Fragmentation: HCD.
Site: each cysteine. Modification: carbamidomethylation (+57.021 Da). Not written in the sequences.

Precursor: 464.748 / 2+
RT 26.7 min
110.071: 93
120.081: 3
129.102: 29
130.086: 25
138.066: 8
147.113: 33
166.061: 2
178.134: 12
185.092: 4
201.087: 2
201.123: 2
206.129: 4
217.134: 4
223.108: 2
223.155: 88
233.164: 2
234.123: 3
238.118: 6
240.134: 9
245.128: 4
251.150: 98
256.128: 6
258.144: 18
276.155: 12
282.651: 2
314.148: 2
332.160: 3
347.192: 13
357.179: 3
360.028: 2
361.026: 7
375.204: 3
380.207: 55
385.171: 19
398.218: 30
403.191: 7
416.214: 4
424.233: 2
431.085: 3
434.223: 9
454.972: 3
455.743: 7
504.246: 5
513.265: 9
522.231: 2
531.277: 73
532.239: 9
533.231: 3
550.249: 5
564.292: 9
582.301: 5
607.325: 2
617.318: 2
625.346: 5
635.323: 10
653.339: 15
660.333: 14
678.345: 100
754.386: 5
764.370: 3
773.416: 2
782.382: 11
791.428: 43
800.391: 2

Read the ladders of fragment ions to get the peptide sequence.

Neutral mass 927.481 Da (precursor m/z 464.748, 2+).

Series: y; read from: C-terminus; start: water plus a proton (19.018):
y1 147.113: +128.095 = K
y2 276.155: +129.042 = E
y3 347.192: +71.037 = A
y4 434.223: +87.031 = S
y5 531.277: +97.054 = P
y6 678.345: +147.068 = F
y7 791.428: +113.083 = L/I
Interval from the last y ion to the full peptide (MH+): 137.06 = H

The b ions, taken from the N-terminus, build up from a proton (1.007):
b2 251.150: +250.143 = a gap, perhaps H + L/I
b3 398.218: +147.068 = F
b5 582.301: +184.083 = a gap, perhaps P + S
b6 653.339: +71.038 = A
b7 782.382: +129.043 = E
The last b ion falls 128.10 short of MH+ minus water, which corresponds to K

The matching sequence is HLFPSAEK, which has a calculated mass of 927.481 Da. The masses do not tell L from I, so that choice is not read from the ladders.

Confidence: high
Marked peaks: imm(H) = 110.071, imm(F) = 120.081, y1-H2O = 129.102, y1-NH3 = 130.086, y1 = 147.113, internal-PS = 185.092, internal-AE = 201.087, internal-FP-CO = 217.134, a2 = 223.155, internal-PSA-H2O = 238.118, internal-FP = 245.128, b2 = 251.150, internal-PSA = 256.128, y2-H2O = 258.144, y2 = 276.155, b5-H2O++ = 282.651, internal-FPS-H2O = 314.148, internal-FPS = 332.160, y3 = 347.192, b3-H2O = 380.207, internal-PSAE = 385.171, b3 = 398.218, y4-H2O = 416.214, y4 = 434.223, prec-H2O++ = 455.743, y5-H2O = 513.265, y5 = 531.277, b5-H2O = 564.292, b5 = 582.301, a6 = 625.346, b6-H2O = 635.323, b6 = 653.339, y6-H2O = 660.333, y6 = 678.345, a7 = 754.386, b7-H2O = 764.370, y7-H2O = 773.416, b7 = 782.382, y7 = 791.428